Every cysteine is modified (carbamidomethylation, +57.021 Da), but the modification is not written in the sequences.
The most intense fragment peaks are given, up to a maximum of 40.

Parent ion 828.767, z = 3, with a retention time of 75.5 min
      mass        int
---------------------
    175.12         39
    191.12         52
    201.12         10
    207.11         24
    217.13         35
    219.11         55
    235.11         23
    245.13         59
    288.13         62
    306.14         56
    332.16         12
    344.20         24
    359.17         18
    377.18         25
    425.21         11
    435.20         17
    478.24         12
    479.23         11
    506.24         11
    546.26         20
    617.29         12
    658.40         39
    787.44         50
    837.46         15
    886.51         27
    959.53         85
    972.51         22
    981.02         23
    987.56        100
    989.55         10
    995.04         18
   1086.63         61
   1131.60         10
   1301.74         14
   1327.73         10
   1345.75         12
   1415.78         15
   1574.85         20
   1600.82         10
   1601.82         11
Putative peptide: none found

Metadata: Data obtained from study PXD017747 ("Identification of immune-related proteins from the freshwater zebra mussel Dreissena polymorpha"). Derived from Dreissena polymorpha. The sample was digested using trypsin. Instrument | Q Exactive HF.